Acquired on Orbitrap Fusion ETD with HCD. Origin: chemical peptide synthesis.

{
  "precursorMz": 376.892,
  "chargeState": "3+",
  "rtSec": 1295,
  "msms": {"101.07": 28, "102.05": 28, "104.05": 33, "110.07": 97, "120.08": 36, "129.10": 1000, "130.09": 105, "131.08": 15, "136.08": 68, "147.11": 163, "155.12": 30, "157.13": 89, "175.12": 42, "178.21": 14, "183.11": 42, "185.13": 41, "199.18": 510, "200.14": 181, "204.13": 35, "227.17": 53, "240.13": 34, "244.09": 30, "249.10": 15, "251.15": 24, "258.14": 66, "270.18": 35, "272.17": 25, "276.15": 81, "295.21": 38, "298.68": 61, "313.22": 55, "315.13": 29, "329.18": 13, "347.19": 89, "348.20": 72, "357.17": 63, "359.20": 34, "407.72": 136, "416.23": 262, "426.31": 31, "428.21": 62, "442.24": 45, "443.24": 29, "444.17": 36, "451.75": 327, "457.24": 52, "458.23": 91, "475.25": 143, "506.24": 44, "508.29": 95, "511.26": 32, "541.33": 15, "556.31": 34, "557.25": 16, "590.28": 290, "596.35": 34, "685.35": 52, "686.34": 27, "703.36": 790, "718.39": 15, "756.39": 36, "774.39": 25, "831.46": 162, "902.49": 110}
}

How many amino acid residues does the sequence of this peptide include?
Residue count: 10.

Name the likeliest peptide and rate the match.
LIAKLDQAEK (near certain)

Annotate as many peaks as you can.
129.10 is y(1)-H2O, 703.36 is y(6), 199.18 is a(2), 451.75 is y(8)²⁺, 590.28 is y(5), 416.23 is y(7)²⁺, 200.14 is int(AK), 147.11 is y(1), 831.46 is y(7), 475.25 is y(4), 407.72 is y(7)-NH3²⁺, 902.49 is y(8), 130.09 is y(1)-NH3, 508.29 is y(9)²⁺, 458.23 is y(4)-NH3, 157.13 is int(IA-CO), 347.19 is y(3), 276.15 is y(2), 258.14 is y(2)-H2O, 357.17 is int(LDQ), 428.21 is int(LDQA), 313.22 is int(IAK), 227.17 is b(2), 685.35 is y(6)-H2O, 457.24 is y(4)-H2O, 185.13 is int(IA), 444.17 is int(DQAE), 426.31 is b(4), 244.09 is int(DQ), 315.13 is int(DQA), 443.24 is y(8)-NH3²⁺, 101.07 is Q immonium, 102.05 is E immonium, 686.34 is y(6)-NH3, 329.18 is y(3)-H2O

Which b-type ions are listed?
b2 and b4.

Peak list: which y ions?
y1, y2, y3, y4, y5, y6, y7, y8 and y9.